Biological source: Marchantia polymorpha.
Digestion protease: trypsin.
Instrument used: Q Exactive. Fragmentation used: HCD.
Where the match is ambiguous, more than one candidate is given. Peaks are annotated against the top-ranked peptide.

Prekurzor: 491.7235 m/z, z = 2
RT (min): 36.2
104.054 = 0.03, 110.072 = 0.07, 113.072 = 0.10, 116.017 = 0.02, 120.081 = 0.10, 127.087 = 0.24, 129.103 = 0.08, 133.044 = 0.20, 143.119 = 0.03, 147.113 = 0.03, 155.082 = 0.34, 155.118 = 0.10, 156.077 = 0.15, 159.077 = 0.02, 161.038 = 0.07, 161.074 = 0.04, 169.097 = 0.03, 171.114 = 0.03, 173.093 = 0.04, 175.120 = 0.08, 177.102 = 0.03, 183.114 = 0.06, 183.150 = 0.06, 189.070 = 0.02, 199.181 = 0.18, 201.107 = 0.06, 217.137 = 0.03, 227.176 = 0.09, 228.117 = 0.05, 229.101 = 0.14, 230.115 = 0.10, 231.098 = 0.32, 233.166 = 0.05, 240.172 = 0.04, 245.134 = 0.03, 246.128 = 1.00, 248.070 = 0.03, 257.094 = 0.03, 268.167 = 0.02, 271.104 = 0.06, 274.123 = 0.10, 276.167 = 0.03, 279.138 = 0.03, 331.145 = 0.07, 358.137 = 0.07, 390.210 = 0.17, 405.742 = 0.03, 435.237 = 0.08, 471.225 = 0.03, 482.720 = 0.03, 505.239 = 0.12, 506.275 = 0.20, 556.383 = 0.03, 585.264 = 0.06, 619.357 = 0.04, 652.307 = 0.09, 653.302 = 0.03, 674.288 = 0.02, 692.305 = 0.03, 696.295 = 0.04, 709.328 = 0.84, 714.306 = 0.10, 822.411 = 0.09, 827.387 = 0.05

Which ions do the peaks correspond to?
imm F	120.081
a(1)	133.044
int(LG-CO)	143.119
int(LG)	171.114
y(1)	175.120
a(2)	246.128
b(2)	274.123
y(2)	276.167
b(3)	331.145
y(3)	390.210
precursor-H2O 2+	482.720
y(4)	505.239
y(5)	652.307
y(6)-NH3	692.305
y(6)	709.328
y(7)	822.411

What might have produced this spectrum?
{"C(+57.02)LGFDNTR": "high"}

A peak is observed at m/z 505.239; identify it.
Peak m/z 505.239 -> y(4): the last 4 residues (DNTR), charge 1+.

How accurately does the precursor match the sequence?
We calculate m/z 491.7242, so the error is -1.4 ppm.